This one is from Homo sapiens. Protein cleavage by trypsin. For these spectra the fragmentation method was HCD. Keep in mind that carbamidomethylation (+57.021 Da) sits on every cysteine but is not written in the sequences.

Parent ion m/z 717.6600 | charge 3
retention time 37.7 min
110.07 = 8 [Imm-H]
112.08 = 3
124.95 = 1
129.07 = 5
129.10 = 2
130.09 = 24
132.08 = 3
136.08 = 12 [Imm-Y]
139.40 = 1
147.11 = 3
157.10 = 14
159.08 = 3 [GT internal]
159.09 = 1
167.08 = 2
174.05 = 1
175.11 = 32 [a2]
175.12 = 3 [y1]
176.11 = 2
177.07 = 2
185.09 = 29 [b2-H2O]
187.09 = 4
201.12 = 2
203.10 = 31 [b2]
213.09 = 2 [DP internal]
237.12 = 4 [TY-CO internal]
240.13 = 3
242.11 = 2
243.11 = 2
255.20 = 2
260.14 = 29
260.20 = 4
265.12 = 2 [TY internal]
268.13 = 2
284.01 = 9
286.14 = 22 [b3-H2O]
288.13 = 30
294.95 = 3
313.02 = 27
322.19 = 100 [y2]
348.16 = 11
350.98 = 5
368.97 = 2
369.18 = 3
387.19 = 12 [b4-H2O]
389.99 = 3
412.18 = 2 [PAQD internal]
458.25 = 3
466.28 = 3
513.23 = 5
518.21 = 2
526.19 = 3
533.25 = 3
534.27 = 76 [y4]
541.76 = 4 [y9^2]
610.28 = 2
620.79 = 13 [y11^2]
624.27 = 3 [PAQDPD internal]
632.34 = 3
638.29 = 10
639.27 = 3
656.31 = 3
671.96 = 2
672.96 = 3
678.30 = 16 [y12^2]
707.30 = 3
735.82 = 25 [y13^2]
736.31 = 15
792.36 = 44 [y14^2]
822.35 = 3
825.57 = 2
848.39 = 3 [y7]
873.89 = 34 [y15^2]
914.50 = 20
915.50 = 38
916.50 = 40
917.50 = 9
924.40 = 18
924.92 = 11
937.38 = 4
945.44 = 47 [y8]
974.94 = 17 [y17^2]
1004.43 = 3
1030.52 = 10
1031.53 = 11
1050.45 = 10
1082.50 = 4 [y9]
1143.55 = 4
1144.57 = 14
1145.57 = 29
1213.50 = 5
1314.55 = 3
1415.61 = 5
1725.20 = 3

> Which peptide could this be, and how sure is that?
TTTTYLDN(deam)GTHPAQDPDFR
ID confidence: near certain

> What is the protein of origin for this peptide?
Voltage-dependent calcium channel beta subunit-associated regulatory protein (CBARP, Q8N350), residues 90 to 108.